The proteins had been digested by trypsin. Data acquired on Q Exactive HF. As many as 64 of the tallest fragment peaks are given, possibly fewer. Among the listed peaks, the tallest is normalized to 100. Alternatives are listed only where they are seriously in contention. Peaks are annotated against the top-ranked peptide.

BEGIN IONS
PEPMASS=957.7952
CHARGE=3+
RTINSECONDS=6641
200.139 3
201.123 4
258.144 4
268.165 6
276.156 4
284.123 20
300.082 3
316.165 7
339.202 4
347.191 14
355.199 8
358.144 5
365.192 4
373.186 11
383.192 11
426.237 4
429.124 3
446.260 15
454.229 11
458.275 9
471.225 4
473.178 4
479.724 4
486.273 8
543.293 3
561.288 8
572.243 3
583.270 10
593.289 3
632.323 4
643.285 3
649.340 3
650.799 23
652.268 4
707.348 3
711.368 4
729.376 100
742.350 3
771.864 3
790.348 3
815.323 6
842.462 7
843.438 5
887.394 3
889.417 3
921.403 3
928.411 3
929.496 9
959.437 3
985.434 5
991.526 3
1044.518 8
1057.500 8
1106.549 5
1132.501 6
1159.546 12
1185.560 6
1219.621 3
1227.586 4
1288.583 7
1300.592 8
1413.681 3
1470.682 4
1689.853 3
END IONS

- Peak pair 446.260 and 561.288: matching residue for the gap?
  The separation is 115.028, consistent with aspartate (D) at residue mass 115.027.

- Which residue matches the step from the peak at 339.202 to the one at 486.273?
  The interval measures 147.071 and matches phenylalanine (F), residue mass 147.068.

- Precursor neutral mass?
  2870.364 Da = 3 × (m/z − 1.00728).

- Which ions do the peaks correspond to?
  y2 276.156, y3 347.191, y4 446.260, y5 561.288, y6 632.323, y7 729.376, y7++ 365.192, y8 842.462, y9 929.496, y10 1044.518, y11 1159.546, y12 1288.583, b3 268.165, b4 339.202, b5 486.273, b6 543.293, y2-H2O 258.144, y7-H2O 711.368, a5 458.275, SI internal 201.123, PAD internal 284.123, PAF internal 316.165, PAFG internal 373.186, PADV internal 383.192, PADVA internal 454.229, YGHD internal 473.178, PADVAE internal 583.270

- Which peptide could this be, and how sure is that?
  GLPAFGIYGHDVQDLEDDSIPADVAEK
Certainty: 0.99